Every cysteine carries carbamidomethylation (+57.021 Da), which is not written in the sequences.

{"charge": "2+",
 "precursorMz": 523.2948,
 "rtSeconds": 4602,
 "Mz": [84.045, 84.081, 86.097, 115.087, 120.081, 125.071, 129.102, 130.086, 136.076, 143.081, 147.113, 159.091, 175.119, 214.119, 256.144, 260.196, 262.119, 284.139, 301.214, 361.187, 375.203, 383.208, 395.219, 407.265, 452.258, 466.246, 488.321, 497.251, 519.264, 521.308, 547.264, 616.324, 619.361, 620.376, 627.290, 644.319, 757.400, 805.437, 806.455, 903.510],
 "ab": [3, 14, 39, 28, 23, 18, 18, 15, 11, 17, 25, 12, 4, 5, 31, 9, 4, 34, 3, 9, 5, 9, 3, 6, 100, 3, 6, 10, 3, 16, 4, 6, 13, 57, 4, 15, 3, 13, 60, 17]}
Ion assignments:
147.113: y1
260.196: y2
407.265: y3
521.308: y4
620.376: y5
806.455: y6
903.510: y7
452.258: y7²⁺
143.081: b2
129.102: y1-H2O
130.086: y1-NH3
395.219: y6-NH3²⁺
125.071: b2-H2O
115.087: a2
214.119: VN internal
256.144: PW-CO internal
262.119: NF internal
284.139: PW internal
361.187: VNF internal
375.203: NFL internal
383.208: PWV internal
497.251: PWVN internal
547.264: WVNF internal
644.319: PWVNF internal
757.400: PWVNFL internal
84.081: imm. K-NH3
86.097: imm. L/I
120.081: imm. F
159.091: imm. W
Peptide: AAPWVNFLK, almost certain
Intensity explained: 90%
Bonds covered: 7 of 8
Protein match: TonB-dependent receptor, plug (PBR_1734, D8DW13)
Position in protein: 591-599
Protein's organism: Segatella baroniae
Order not shown by the fragments: none

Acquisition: The sample under study is from Segatella baroniae B14. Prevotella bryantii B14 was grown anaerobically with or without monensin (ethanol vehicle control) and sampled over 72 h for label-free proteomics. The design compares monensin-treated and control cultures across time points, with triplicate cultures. The sample: strain: B14; material: cells; medium: M2-B. Proteins were proteolysed with trypsin. For these measurements the instrument was Q Exactive HF and fragmentation was done by HCD.